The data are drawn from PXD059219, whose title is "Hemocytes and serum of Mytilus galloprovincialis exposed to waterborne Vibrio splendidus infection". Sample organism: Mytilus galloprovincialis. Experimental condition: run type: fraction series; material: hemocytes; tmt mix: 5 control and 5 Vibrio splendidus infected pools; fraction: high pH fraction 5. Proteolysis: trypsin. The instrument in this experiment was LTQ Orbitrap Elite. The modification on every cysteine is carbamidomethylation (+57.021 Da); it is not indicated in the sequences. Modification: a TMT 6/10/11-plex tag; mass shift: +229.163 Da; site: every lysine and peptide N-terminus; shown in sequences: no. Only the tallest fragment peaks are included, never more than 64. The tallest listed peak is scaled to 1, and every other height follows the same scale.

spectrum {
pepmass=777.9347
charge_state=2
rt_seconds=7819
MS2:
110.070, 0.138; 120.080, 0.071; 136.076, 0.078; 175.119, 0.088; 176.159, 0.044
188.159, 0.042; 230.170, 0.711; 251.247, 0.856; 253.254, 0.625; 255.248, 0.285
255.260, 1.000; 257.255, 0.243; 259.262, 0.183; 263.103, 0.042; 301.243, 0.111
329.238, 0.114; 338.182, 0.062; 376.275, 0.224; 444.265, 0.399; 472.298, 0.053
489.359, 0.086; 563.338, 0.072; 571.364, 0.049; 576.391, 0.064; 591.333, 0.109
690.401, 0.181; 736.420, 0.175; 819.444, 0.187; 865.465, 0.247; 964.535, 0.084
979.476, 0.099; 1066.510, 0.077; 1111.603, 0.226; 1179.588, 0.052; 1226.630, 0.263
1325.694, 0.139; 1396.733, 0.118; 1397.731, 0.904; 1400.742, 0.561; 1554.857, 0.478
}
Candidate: VDFVECSLK
Probability correct: 0.99
Next best: none close
Precursor mass error: +1.2 ppm
Bond coverage: 8 of 8
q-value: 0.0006
Species: Mytilus galloprovincialis
Precursor neutral mass: 1553.855 Da
Residues whose order the peaks leave open: none
Labelled peaks:
120.080	F immonium
230.170	intact tag
301.243	a1
329.238	b1
376.275	y1
444.265	b2
489.359	y2
563.338	a3
576.391	y3
591.333	b3
690.401	b4
736.420	y4
819.444	b5
865.465	y5
964.535	y6
979.476	b6
1066.510	b7
1111.603	y7
1179.588	b8
1226.630	y8
1554.857	precursor